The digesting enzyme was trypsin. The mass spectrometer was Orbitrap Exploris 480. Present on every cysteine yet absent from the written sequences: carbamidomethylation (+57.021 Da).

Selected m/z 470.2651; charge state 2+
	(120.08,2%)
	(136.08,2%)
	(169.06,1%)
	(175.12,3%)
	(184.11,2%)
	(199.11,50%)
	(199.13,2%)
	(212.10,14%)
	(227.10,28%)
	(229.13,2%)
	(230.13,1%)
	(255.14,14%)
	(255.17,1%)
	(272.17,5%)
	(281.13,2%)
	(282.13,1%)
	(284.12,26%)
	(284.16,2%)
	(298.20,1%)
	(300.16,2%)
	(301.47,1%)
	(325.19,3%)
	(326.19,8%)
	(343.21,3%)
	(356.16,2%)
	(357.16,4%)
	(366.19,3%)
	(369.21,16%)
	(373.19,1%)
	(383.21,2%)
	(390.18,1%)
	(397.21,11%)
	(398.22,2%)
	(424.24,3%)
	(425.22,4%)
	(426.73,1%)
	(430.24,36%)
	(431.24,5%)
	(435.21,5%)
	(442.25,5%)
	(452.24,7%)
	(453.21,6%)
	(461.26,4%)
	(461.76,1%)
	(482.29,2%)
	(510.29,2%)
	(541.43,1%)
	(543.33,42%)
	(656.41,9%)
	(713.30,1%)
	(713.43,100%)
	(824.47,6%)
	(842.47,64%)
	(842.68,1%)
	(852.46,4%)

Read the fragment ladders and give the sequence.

The uncharged mass of the precursor at m/z 470.2651 (2+) is 938.516 Da.

y series, reading in from the C-terminus, initial value water plus a proton (19.018):
y1 175.12: +156.10 = R
y2 272.17: +97.05 = P
y3 343.21: +71.04 = A
y4 430.24: +87.03 = S
y5 543.33: +113.09 = L/I
y6 656.41: +113.08 = L/I
y7 713.43: +57.02 = G
y8 842.47: +129.04 = E
What remains between the final y ion and the whole peptide (MH+)? 97.05 = P

The b series is read from the N-terminus and starts from a proton (1.007):
b2 227.10: +226.09 = a gap, perhaps E + P
b3 284.12: +57.02 = G
b4 397.21: +113.09 = L/I
b5 510.29: +113.08 = L/I

The match is PEGLISAPR (calculated mass 938.519 Da). The masses do not tell L from I, so that choice is not read from the ladders.

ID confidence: 99%
Assigned peaks:
175.12: y1
272.17: y2
343.21: y3
430.24: y4
543.33: y5
656.41: y6
713.43: y7
842.47: y8
227.10: b2
284.12: b3
397.21: b4
510.29: b5
255.14: y2-NH3
199.11: a2
369.21: a4
461.26: precursor-H2O++
461.76: precursor-NH3++
300.16: int EGL